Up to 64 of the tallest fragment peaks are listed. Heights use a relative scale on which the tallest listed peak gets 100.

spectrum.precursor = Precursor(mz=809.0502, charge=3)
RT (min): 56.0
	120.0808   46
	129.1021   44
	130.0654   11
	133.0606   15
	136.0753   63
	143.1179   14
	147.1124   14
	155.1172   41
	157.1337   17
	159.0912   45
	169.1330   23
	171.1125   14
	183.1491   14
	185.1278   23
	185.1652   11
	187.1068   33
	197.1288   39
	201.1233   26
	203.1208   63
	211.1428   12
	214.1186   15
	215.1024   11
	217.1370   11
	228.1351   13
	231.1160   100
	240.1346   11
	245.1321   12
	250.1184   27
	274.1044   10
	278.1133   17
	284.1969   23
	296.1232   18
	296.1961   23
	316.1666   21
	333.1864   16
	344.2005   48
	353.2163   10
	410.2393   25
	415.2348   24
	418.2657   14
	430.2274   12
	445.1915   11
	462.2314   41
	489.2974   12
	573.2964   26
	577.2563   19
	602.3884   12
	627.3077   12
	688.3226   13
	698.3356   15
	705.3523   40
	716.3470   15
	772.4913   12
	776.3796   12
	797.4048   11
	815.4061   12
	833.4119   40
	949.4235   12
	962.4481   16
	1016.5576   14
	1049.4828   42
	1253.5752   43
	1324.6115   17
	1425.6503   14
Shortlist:
  VMIAIGGWGDTAGFSEGAKDEASR, 99%
Mods: none | Chemical formula: C104H161N29O36S | Error: -3.8 ppm | Intensity explained: 54% | Bond coverage: 15 of 23
Peak assignments: y3 (333.1864) | y4 (462.2314) | y5 (577.2563) | y6 (705.3523) | y7 (776.3796) | y8 (833.4119) | y9 (962.4481) | y10 (1049.4828) | y12 (1253.5752) | y13 (1324.6115) | y14 (1425.6503) | y19(2+) (949.4235) | b2 (231.1160) | b3 (344.2005) | b4 (415.2348) | y6-17 (688.3226) | y8-18 (815.4061) | a2 (203.1208) | internal IG-28 (143.1179) | internal IA-28 (157.1337) | internal IG (171.1125) | internal IA (185.1278) | internal MI-28 (217.1370) | internal IGG (228.1351) | internal MI (245.1321) | internal GDT (274.1044) | internal MIA (316.1666) | immonium F (120.0808) | immonium W (159.0912)

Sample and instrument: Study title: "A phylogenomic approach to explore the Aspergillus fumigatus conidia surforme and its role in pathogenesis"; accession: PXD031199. Experimental condition: material: conidial surface peptides (trypsin shaving); medium: potato dextrose agar. Enzymatic digestion was performed using trypsin. Measurements were performed with Q Exactive HF as the instrument.